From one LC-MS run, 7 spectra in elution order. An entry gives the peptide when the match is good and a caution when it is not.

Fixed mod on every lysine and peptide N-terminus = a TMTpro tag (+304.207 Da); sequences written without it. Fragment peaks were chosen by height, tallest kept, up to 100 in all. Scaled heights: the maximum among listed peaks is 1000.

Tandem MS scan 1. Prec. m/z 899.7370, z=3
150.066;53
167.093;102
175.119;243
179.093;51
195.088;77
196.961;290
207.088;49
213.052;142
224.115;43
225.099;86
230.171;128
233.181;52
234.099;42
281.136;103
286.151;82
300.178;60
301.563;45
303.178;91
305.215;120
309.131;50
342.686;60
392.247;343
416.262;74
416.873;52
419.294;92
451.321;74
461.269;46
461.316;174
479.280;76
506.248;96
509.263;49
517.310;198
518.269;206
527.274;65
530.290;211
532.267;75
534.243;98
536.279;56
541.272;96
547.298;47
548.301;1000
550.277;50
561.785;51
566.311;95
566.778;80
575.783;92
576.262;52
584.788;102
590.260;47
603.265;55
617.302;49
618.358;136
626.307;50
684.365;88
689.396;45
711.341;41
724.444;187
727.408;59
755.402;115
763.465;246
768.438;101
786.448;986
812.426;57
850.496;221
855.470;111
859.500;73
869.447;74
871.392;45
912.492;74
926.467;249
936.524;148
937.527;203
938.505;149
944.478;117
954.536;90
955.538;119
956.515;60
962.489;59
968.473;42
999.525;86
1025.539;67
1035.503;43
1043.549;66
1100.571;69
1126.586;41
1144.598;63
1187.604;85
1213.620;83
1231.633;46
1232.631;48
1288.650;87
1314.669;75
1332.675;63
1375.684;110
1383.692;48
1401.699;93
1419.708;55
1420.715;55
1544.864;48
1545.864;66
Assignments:
175.119 → y1
286.151 → y2-NH3
303.178 → y2
305.215 → cleaved tag
309.131 → int GGGH
392.247 → b1
416.262 → y3
461.269 → b2-H2O
479.280 → b2
517.310 → y4
541.272 → b10-H3PO4^2+
548.301 → b3-H3PO4
584.788 → b11-H3PO4^2+
590.260 → b10^2+
618.358 → y5
689.396 → y6
768.438 → y7-H2O
786.448 → y7
855.470 → y8-H3PO4
871.392 → b6
944.478 → b9-H3PO4
956.515 → y9-H3PO4
1043.549 → y10-H3PO4
1144.598 → y11-H3PO4
1231.633 → y12-H3PO4
1232.631 → y12-H3PO4 M+1
1332.675 → y13-H3PO4
1419.708 → y14-H3PO4
1420.715 → y14-H3PO4 M+1
Proposed peptide: SSS(+79.97)PGAGGGHSTSTSTS(+79.97)PATTLQR via the M+1 peak (prob. 95%)
Monoisotopic mass: 2695.1812 Da | Organism: Mus musculus

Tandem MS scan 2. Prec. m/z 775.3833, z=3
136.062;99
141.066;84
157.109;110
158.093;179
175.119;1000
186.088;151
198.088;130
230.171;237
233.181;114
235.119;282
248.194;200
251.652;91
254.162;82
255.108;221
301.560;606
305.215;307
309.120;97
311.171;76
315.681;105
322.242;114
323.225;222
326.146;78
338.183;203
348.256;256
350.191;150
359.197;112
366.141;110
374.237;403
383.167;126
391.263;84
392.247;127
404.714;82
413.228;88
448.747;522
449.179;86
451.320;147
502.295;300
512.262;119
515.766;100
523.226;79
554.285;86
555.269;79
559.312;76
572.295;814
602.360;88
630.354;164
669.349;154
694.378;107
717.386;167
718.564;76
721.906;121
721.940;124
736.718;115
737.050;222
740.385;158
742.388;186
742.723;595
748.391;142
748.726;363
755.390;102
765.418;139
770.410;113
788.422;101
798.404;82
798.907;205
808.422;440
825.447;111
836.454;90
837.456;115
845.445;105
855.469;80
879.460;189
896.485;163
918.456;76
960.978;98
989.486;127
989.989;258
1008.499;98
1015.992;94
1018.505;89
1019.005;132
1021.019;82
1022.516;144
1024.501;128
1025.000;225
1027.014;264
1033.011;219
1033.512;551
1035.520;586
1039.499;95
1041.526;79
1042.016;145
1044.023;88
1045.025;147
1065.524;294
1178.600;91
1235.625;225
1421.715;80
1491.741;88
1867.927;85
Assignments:
157.109 → y1-H2O
158.093 → y1-NH3
175.119 → y1
305.215 → cleaved tag
338.183 → y2
404.714 → y6-NH3^2+
413.228 → y6^2+
448.747 → y7^2+
502.295 → b2-H3PO4
554.285 → y4-H2O
555.269 → y4-NH3
572.295 → y4
630.354 → b3-H3PO4
717.386 → b4-H3PO4
742.388 → prec-H3PO4^3+
742.723 → prec-H3PO4^3+ M+1
788.422 → b5-H3PO4
798.404 → y15^2+
798.907 → y15^2+ M+1
808.422 → y6-NH3
825.447 → y6
845.445 → b6-H3PO4
879.460 → y7-NH3
896.485 → y7
1008.499 → y8-NH3
1065.524 → y9-NH3
1178.600 → y10-NH3
1235.625 → y11-NH3
1491.741 → y14-NH3
Proposed peptide: S(+79.97)QQSAGQGLGEAPRPHYR via the M+1 peak (prob. 98%)
Monoisotopic mass: 2322.1191 Da | Organism: Mus musculus

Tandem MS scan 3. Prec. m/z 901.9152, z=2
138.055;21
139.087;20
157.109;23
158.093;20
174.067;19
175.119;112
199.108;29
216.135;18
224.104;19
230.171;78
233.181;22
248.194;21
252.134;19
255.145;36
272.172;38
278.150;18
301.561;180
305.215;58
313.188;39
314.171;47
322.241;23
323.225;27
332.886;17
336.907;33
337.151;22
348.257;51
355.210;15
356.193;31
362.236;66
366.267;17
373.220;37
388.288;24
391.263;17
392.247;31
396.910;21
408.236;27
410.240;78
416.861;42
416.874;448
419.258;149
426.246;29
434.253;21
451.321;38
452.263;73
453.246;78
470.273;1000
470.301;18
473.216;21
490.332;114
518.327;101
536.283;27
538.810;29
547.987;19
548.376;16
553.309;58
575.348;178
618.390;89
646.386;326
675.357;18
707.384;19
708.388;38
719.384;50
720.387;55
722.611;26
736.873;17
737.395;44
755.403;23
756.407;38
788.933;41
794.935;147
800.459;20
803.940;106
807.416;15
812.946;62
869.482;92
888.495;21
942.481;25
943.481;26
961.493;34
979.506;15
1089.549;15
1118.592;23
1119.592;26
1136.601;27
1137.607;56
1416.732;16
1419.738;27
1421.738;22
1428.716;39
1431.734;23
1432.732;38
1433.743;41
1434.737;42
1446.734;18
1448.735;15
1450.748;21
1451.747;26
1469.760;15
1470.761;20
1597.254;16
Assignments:
157.109 → y1-H2O
158.093 → y1-NH3
175.119 → y1
199.108 → int PT
305.215 → cleaved tag
355.210 → y3-H2O
356.193 → y3-NH3
362.236 → b1
373.220 → y3
391.263 → a2
419.258 → b2
452.263 → y4-H2O
453.246 → y4-NH3
470.273 → y4
490.332 → a3
518.327 → b3
553.309 → y5-H3PO4
575.348 → b4
618.390 → a5
646.386 → b5
737.395 → y7-H3PO4
800.459 → b7
869.482 → b8-H3PO4
Proposed peptide: GGVGAPGS(+79.97)PST(+79.97)PPTR via the M+1 peak (prob. 95%)
Monoisotopic mass: 1800.8133 Da | Organism: Mus musculus

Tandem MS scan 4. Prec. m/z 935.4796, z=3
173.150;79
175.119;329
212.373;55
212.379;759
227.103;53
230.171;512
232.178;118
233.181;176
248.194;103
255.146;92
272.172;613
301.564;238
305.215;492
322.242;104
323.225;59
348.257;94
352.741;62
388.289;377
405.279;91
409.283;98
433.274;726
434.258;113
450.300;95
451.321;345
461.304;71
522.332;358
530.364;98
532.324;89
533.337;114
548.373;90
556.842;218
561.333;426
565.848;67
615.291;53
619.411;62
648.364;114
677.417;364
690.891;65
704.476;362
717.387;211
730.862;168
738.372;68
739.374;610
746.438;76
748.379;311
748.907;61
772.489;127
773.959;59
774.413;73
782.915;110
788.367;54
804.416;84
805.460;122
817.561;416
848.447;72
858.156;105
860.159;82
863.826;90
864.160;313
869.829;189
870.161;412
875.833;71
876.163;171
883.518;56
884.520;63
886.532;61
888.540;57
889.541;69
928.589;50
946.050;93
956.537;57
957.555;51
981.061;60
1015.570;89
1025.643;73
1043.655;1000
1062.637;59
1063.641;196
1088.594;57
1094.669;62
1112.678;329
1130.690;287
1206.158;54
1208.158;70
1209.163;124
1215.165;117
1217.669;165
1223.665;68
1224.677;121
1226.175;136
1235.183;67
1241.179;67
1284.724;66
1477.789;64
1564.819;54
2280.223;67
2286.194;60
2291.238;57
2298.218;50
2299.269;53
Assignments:
175.119 → y1
255.146 → y2-NH3
272.172 → y2
305.215 → cleaved tag
352.741 → y3^2+
405.279 → a1
409.283 → y4^2+
433.274 → b1
522.332 → y6^2+
533.337 → a2
556.842 → y7-H3PO4^2+
561.333 → b2
648.364 → b3
690.891 → b8-H3PO4^2+
704.476 → y3
717.387 → b4-H3PO4
772.489 → int PELK
804.416 → b5-H3PO4
817.561 → y4
928.589 → y5-H2O
946.050 → y12-H3PO4^2+
1025.643 → y6-H2O
1043.655 → y6
1112.678 → y7-H3PO4
1284.724 → y9-H3PO4
Proposed peptide: QQSS(+79.97)SSKGDS(+79.97)PELKPR via the M+1 peak (prob. 90%)
Monoisotopic mass: 2802.4136 Da | Organism: Mus musculus

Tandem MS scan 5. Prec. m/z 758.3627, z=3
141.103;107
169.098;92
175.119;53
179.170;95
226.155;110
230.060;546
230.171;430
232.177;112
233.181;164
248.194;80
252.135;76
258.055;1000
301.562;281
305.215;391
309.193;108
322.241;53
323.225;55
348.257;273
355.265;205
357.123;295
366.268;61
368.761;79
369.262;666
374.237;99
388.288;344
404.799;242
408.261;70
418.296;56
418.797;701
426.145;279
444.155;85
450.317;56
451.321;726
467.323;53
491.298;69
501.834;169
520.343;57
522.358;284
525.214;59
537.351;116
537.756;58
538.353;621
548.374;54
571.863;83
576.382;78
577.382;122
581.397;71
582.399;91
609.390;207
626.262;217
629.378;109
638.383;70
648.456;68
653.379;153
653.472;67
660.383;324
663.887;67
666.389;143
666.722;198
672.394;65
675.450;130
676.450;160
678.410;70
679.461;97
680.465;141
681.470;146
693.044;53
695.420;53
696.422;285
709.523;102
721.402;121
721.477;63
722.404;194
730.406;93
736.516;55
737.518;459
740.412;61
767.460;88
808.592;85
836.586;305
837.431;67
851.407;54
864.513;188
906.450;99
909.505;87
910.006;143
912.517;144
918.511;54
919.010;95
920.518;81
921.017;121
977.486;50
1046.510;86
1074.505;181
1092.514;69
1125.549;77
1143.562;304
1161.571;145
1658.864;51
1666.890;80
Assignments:
305.215 → cleaved tag
369.262 → b1^2+
418.797 → b2^2+
451.321 → y1
467.323 → b3^2+
501.834 → b4-H3PO4^2+
520.343 → y2-H2O
537.351 → b5-H3PO4^2+
538.353 → y2
653.379 → y3
709.523 → a1
722.404 → y4-H3PO4
737.518 → b1
808.592 → a2
836.586 → b2
837.431 → y5-H3PO4
Proposed peptide: KVPS(+79.97)AS(+79.97)DS(+79.97)DSK (prob. 99%)
Monoisotopic mass: 2272.0612 Da | Organism: Mus musculus

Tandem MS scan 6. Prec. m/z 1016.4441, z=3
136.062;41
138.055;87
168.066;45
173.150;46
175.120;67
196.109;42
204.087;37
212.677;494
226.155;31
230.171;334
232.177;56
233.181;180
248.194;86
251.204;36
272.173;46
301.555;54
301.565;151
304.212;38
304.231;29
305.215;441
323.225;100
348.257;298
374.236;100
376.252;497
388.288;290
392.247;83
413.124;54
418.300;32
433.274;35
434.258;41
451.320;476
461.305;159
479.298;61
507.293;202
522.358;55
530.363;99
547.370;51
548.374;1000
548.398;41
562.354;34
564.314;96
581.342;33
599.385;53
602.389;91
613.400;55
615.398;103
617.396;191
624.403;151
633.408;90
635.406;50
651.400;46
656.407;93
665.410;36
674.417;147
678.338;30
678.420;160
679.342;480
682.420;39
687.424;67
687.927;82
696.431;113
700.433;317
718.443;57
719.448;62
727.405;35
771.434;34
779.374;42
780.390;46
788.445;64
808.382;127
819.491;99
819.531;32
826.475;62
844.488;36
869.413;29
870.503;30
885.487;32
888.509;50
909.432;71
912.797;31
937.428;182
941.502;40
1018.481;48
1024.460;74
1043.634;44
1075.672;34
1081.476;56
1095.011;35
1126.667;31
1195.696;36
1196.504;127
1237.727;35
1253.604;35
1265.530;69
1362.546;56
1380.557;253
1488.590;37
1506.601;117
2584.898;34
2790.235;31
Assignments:
305.215 → cleaved tag
348.257 → a1
376.252 → b1
451.320 → y1
479.298 → a2
507.293 → b2
530.363 → y2-H2O
548.374 → y2
564.314 → b3
617.396 → y3-H2O
624.403 → y6-H3PO4^2+
635.406 → y3
679.342 → b4
718.443 → y4-H3PO4
780.390 → a5
808.382 → b5
909.432 → a6
937.428 → b6
1024.460 → b7
1081.476 → b8
1196.504 → b9
1265.530 → b10-H3PO4
1380.557 → b11-H3PO4
Proposed peptide: AMGDEESGDS(+79.97)DGS(+79.97)PKT(+79.97)SPK (prob. 50%); AMGDEESGDS(+79.97)DGS(+79.97)PKTS(+79.97)PK (prob. 45%)
The doubt is over which residue is modified.
Organism: Mus musculus

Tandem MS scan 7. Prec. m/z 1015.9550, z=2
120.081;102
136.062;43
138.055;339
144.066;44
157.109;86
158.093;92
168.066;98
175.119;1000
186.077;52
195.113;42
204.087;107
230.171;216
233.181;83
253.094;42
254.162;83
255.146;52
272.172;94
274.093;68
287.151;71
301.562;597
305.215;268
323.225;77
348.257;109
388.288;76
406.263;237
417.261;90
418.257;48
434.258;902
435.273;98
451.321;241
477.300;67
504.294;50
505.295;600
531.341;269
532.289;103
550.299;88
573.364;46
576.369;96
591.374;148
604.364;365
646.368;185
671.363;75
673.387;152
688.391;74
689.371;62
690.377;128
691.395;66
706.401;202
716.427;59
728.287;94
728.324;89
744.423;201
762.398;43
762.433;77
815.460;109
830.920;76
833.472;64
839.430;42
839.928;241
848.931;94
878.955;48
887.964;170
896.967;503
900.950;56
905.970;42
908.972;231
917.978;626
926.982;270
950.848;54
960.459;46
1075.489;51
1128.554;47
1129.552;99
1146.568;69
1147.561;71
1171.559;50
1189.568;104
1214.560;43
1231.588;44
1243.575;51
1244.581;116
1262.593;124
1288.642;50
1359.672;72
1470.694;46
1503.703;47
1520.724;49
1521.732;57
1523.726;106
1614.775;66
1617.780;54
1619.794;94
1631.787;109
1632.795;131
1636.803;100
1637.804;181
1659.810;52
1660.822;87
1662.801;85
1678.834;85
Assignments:
120.081 → immonium F
157.109 → y1-H2O
158.093 → y1-NH3
175.119 → y1
305.215 → cleaved tag
406.263 → a1
417.261 → int IFR
434.258 → b1
477.300 → a2
505.295 → b2
532.289 → int DIFR
573.364 → y4-H2O
576.369 → a3
591.374 → y4
604.364 → b3
673.387 → b4-H3PO4
688.391 → y5-H2O
689.371 → y5-NH3
690.377 → y5-NH3 M+1
706.401 → y5
744.423 → b5-H3PO4
815.460 → b6-H3PO4
Proposed peptide: EAVS(+79.97)AAS(+79.97)EDDIFRR via the M+1 peak (prob. 99%)
Monoisotopic mass: 2028.8880 Da | Organism: Mus musculus

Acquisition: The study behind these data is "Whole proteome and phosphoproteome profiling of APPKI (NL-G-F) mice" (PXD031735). Species: Mus musculus. Conditions of this sample: material: brain. The enzyme used for digestion was trypsin. Fragmentation by HCD; spectra measured on Q Exactive HF.